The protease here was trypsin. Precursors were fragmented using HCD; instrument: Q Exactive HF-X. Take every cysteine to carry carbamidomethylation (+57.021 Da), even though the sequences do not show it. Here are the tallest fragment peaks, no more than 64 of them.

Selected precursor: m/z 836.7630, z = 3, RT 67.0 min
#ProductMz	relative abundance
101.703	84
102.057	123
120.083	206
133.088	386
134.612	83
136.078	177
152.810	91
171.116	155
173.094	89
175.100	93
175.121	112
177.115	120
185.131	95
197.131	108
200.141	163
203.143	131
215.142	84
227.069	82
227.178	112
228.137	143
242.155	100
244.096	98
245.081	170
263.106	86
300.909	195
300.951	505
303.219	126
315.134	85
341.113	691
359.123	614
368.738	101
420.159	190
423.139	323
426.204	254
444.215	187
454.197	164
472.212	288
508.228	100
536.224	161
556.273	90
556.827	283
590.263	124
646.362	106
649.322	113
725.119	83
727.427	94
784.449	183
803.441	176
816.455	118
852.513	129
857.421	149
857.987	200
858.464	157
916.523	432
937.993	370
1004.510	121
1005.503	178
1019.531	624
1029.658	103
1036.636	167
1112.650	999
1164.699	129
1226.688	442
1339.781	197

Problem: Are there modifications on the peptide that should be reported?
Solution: Modifications to report: none.

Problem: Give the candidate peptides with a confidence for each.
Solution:
1) ENNLYCFDLLNPVIEEIEKR	0.99

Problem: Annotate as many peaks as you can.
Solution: y9 1112.650; b3-NH3 341.113; y16^2 1019.531; y10 1226.688; y7 916.523; y15^2 937.993; int(CFD) 423.139; y9^2 556.827; imm. F 120.083; y14^2 857.987; y11 1339.781; y13^2 784.449; imm. Y 136.078; y6 803.441; b4-NH3 454.197; int(NL-CO) 200.141; int(CFDL) 536.224; int(NL) 228.137; y2 303.219; a1 102.057; int(LL) 227.178; y1 175.121; int(PV) 197.131; b2 244.096; int(FD) 263.106; b2-NH3 227.069

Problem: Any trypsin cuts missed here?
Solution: The number of missed sites is 1: after K19.

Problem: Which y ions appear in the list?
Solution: y1, y2, y6, y7, y9, y10, y11, y13, y14, y15 and y16.

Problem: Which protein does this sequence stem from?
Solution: Putative pyruvate, phosphate dikinase regulatory protein (CKN69_09690, A0A5F0MBR8, Carnobacterium divergens), residues 83 to 102 (shared; other genes: 1).

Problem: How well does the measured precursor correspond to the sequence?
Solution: By calculation the m/z is 836.7528, which means an error of +12.2 ppm.